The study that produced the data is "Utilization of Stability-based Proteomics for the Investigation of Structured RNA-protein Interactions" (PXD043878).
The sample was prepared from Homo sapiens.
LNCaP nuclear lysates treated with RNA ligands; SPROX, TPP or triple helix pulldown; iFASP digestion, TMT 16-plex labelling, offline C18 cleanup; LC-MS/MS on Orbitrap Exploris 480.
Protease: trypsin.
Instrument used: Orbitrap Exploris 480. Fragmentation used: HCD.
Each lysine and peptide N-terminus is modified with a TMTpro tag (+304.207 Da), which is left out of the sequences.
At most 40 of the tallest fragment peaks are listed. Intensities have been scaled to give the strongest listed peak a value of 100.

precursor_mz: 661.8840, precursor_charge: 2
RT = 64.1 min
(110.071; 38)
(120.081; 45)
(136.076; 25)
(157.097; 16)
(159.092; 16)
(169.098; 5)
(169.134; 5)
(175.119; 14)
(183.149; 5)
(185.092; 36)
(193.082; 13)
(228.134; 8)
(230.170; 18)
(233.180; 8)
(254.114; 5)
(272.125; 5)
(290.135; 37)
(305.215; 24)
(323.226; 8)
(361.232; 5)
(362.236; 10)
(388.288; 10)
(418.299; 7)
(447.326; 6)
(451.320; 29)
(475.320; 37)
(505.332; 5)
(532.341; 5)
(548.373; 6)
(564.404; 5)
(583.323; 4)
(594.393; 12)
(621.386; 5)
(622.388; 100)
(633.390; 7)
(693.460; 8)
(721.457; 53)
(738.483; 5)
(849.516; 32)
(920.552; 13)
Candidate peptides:
* GLFVQALPSS: almost certain, 99%
PTMs: only the fixed ones
Molecular formula: C55[13C]7H100N12[15N]2O17
Bonds covered: 8 of 9
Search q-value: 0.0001
Protein's organism: Homo sapiens
Precursor neutral mass: 1321.753 Da
Order not shown by the fragments: none
Explained peaks:
(110.071; 38) [unassigned]
(120.081; 45) [imm. F]
(136.076; 25) [unassigned]
(157.097; 16) [int. PS-CO]
(159.092; 16) [unassigned]
(169.098; 5) [unassigned]
(169.134; 5) [unassigned]
(175.119; 14) [unassigned]
(183.149; 5) [unassigned]
(185.092; 36) [int. PS]
(193.082; 13) [y2]
(228.134; 8) [int. VQ]
(230.170; 18) [unassigned]
(233.180; 8) [unassigned]
(254.114; 5) [unassigned]
(272.125; 5) [y3-H2O]
(290.135; 37) [y3]
(305.215; 24) [tag ion]
(323.226; 8) [unassigned]
(361.232; 5) [unassigned]
(362.236; 10) [b1]
(388.288; 10) [unassigned]
(418.299; 7) [unassigned]
(447.326; 6) [a2]
(451.320; 29) [unassigned]
(475.320; 37) [b2]
(505.332; 5) [unassigned]
(532.341; 5) [unassigned]
(548.373; 6) [unassigned]
(564.404; 5) [unassigned]
(583.323; 4) [unassigned]
(594.393; 12) [a3]
(621.386; 5) [unassigned]
(622.388; 100) [b3]
(633.390; 7) [unassigned]
(693.460; 8) [a4]
(721.457; 53) [b4]
(738.483; 5) [unassigned]
(849.516; 32) [b5]
(920.552; 13) [b6]